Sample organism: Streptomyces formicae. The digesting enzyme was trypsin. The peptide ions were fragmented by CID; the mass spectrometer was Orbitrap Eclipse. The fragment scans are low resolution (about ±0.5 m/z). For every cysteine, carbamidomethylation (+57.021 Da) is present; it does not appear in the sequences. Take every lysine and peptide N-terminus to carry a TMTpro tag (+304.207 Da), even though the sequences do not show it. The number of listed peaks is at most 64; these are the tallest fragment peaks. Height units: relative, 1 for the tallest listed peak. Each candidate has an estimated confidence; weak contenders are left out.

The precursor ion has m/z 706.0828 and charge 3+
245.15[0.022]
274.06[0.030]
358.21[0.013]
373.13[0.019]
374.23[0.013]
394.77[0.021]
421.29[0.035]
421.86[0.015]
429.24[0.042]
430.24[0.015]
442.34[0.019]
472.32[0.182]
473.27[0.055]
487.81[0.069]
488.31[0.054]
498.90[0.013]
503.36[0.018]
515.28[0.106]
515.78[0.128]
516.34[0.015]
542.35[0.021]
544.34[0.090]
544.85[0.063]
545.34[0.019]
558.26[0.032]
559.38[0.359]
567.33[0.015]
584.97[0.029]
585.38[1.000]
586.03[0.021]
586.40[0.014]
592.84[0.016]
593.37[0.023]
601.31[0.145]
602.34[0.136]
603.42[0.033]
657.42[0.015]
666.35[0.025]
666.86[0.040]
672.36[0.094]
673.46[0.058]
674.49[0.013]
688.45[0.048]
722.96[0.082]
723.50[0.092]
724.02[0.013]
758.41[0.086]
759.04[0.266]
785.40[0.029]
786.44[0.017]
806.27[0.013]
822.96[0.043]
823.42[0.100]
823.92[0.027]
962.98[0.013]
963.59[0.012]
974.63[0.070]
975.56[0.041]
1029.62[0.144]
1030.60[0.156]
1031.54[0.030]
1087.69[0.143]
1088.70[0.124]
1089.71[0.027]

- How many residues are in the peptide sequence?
  A total of 17 residues.

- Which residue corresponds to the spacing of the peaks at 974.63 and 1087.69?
  With a residue mass of 113.08, leucine or isoleucine (L/I) matches the gap of 113.06.

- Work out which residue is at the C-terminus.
  Residue: arginine (R).

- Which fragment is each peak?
  585.38 b3-NH3, 472.32 y4, 601.31 y5, 1029.62 y9, 1087.69 b8, 515.78 y9++, 1088.70 b8 isotope, 823.42 b13++, 672.36 y6, 544.34 b8++, 758.41 b12++ or y14++, 722.96 b11++, 974.63 b7, 473.27 y4 isotope, 975.56 b7 isotope, 785.40 y7, 666.35 b10++, 786.44 y7 isotope

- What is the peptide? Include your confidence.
    VVVVSADLPFLAEPTVR (confidence 99%)

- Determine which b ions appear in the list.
  b7, b8, b10, b11 and b13.

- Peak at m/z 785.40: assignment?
  m/z 785.40 is identified as y7, representing the last 7 residues (LAEPTVR), charge 1+.